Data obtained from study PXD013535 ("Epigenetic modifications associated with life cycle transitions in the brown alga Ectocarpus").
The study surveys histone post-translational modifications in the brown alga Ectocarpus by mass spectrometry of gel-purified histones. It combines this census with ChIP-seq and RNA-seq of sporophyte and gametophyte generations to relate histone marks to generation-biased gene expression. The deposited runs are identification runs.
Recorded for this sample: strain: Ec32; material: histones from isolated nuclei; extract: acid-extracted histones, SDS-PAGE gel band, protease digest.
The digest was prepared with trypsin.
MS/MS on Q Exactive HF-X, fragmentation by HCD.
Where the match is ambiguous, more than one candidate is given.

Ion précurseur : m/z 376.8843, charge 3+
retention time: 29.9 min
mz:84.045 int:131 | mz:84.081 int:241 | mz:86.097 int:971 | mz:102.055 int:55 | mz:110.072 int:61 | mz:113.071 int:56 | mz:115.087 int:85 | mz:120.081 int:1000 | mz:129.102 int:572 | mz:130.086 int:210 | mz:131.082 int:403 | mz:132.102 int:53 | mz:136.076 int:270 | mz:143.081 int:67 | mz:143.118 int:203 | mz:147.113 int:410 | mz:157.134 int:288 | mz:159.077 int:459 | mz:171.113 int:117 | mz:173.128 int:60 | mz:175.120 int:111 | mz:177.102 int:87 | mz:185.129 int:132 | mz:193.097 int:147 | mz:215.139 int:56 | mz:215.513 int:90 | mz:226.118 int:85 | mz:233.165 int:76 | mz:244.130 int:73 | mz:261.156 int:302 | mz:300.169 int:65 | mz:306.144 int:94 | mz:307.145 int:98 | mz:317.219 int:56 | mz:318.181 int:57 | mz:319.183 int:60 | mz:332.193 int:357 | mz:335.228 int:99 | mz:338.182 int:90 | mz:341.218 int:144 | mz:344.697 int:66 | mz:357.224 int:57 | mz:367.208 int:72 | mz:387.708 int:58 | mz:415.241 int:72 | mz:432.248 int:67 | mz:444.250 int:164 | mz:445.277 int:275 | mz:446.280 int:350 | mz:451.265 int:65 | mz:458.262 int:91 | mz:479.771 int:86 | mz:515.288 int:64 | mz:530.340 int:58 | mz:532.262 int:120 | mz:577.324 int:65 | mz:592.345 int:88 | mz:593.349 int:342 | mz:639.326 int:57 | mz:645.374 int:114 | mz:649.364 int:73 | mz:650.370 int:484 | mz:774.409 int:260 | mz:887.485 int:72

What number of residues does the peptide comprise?
Number of residues: 10.

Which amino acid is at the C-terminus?
Lysine, K.

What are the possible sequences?
VAALEDNLRK
Chance of being right: 99%
Lower-ranked matches: none in contention

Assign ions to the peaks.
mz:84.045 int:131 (imm E-H2O) | mz:84.081 int:241 (imm K-NH3) | mz:86.097 int:971 (imm L/I) | mz:102.055 int:55 (imm E) | mz:110.072 int:61 (n/a) | mz:113.071 int:56 (n/a) | mz:115.087 int:85 (n/a) | mz:120.081 int:1000 (n/a) | mz:129.102 int:572 (y1-H2O+) | mz:130.086 int:210 (y1-NH3+) | mz:131.082 int:403 (n/a) | mz:132.102 int:53 (n/a) | mz:136.076 int:270 (n/a) | mz:143.081 int:67 (n/a) | mz:143.118 int:203 (a2+) | mz:147.113 int:410 (y1+) | mz:157.134 int:288 (n/a) | mz:159.077 int:459 (n/a) | mz:171.113 int:117 (b2+) | mz:173.128 int:60 (n/a) | mz:175.120 int:111 (n/a) | mz:177.102 int:87 (n/a) | mz:185.129 int:132 (n/a) | mz:193.097 int:147 (n/a) | mz:215.139 int:56 (n/a) | mz:215.513 int:90 (n/a) | mz:226.118 int:85 (n/a) | mz:233.165 int:76 (n/a) | mz:244.130 int:73 (n/a) | mz:261.156 int:302 (n/a) | mz:300.169 int:65 (n/a) | mz:306.144 int:94 (n/a) | mz:307.145 int:98 (n/a) | mz:317.219 int:56 (n/a) | mz:318.181 int:57 (n/a) | mz:319.183 int:60 (n/a) | mz:332.193 int:357 (n/a) | mz:335.228 int:99 (n/a) | mz:338.182 int:90 (n/a) | mz:341.218 int:144 (n/a) | mz:344.697 int:66 (n/a) | mz:357.224 int:57 (n/a) | mz:367.208 int:72 (n/a) | mz:387.708 int:58 (y6++) | mz:415.241 int:72 (n/a) | mz:432.248 int:67 (n/a) | mz:444.250 int:164 (y7++) | mz:445.277 int:275 (n/a) | mz:446.280 int:350 (n/a) | mz:451.265 int:65 (n/a) | mz:458.262 int:91 (n/a) | mz:479.771 int:86 (y8++) | mz:515.288 int:64 (y9++) | mz:530.340 int:58 (y4+) | mz:532.262 int:120 (n/a) | mz:577.324 int:65 (n/a) | mz:592.345 int:88 (n/a) | mz:593.349 int:342 (n/a) | mz:639.326 int:57 (n/a) | mz:645.374 int:114 (y5+) | mz:649.364 int:73 (n/a) | mz:650.370 int:484 (n/a) | mz:774.409 int:260 (y6+) | mz:887.485 int:72 (y7+)
Probably co-isolated: TGFLANK, charge 2, m/z 375.71; its peaks: 159.08 = b2+ | 261.16 = y2+ | 306.14 = b3+ | 332.19 = y3+ | 445.28 = y4+ | 592.35 = y5+ | 649.36 = y6+